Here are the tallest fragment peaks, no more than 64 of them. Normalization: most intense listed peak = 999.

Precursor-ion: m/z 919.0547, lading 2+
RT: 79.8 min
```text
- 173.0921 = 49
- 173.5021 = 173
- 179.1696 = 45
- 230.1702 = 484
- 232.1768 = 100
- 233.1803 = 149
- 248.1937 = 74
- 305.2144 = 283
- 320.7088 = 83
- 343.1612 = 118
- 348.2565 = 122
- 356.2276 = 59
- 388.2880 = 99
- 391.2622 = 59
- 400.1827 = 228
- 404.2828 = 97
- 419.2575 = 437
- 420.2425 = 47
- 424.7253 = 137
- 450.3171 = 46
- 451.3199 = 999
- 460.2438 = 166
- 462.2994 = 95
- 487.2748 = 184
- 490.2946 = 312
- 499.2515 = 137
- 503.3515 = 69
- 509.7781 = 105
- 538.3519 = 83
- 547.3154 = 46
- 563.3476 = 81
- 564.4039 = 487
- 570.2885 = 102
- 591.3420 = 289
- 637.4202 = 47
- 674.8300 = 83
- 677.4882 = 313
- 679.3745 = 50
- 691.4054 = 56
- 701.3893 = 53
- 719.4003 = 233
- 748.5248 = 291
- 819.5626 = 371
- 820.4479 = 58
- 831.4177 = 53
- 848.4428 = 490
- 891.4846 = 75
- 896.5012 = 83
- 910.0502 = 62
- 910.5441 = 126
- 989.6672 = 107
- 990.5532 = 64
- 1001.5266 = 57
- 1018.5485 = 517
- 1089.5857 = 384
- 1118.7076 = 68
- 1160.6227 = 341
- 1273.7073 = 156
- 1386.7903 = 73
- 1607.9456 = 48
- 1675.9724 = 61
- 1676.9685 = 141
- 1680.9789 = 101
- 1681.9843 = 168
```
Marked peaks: 173.0921 int. AT | 305.2144 whole tag | 391.2622 a1 | 419.2575 b1 | 451.3199 y1 | 462.2994 a2 | 490.2946 b2 | 563.3476 a3 | 564.4039 y2 | 591.3420 b3 | 677.4882 y3 | 691.4054 a4 | 701.3893 b4-H2O | 719.4003 b4 | 748.5248 y4 | 819.5626 y5 | 820.4479 a5 | 831.4177 b5-NH3 | 848.4428 b5 | 910.0502 p-H2O++ | 910.5441 p-NH3++ | 989.6672 y7 | 990.5532 a7 | 1001.5266 b7-NH3 | 1018.5485 b7 | 1089.5857 b8 | 1118.7076 y8 | 1160.6227 b9 | 1273.7073 b10 | 1386.7903 b11
Ranking:
- [TMTpro]-NATQEAVAALLK[TMTpro] | high, 99%
Modifications: a TMTpro tag on the N-terminus and a TMTpro tag on K12
Theoretical neutral mass: 1836.0966 Da
Error: -0.9 ppm
Intensity explained: 65%
Backbone bonds with an ion: 10 of 11
Protein match: Multiple PDZ domain protein (Mpdz, O55164)
Stretches of unproven order: A6-V7

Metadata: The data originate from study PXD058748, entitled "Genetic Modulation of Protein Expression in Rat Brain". The sample was taken from Rattus norvegicus. Experimental condition: material: whole brain. Digestion enzyme: trypsin. Acquisition: HCD on Orbitrap Fusion.